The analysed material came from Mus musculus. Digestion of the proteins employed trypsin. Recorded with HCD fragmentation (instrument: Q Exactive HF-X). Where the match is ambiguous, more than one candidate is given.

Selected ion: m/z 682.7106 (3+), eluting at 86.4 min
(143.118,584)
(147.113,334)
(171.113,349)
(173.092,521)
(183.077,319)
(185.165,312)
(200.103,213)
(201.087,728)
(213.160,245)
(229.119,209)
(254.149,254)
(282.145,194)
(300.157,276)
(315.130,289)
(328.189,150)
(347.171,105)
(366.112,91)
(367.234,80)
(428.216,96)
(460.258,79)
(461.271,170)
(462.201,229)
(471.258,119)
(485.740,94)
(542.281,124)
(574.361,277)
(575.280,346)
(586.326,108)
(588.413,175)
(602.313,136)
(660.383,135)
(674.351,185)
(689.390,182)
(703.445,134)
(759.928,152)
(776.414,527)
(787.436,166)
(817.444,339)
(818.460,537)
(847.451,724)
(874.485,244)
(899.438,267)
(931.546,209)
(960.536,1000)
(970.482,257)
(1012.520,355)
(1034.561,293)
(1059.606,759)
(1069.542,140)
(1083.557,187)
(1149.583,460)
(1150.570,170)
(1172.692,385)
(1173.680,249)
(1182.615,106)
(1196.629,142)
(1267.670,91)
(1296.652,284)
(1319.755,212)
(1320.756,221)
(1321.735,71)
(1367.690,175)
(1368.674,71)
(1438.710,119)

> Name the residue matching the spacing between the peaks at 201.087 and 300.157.
The gap is 99.070, which matches valine (V), residue mass 99.068.

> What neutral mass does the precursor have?
2045.110 Da [(m/z − 1.00728) × 3].

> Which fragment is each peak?
internal AV-CO = 143.118 | y1 = 147.113 | internal AV = 171.113 | a2 = 173.092 | b2-H2O = 183.077 | internal VL-CO = 185.165 | internal AQ = 200.103 | b2 = 201.087 | internal VL = 213.160 | internal LD = 229.119 | b3-H2O = 282.145 | b3 = 300.157 | internal DAQ = 315.130 | internal VLD = 328.189 | internal AQF = 347.171 | internal LDAQ = 428.216 | internal AQFL = 460.258 | y4 = 461.271 | internal DAQF = 462.201 | y5 = 574.361 | y12^2+ = 660.383 | y6 = 689.390 | y14^2+ = 759.928 | y7 = 776.414 | y15^2+ = 817.444 | y8 = 847.451 | y9 = 960.536 | b9-NH3 = 970.482 | y10 = 1059.606 | b10-NH3 = 1069.542 | y11 = 1172.692 | y12 = 1319.755 | y12 M+1 = 1320.756

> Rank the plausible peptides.
- EAVLDAQFLVLASDLGKEK, 99%

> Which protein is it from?
Non-structural maintenance of chromosomes element 4 (Nsmce4a, G3XA30), residues 126 to 144.

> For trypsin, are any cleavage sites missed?
The peptide has 1, after K17.

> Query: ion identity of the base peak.
mz=960.536; ion=y9; description=the last 9 residues (LASDLGKEK), charge 1+

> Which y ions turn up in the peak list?
y1, y4, y5, y6, y7, y8, y9, y10, y11, y12, y14 and y15.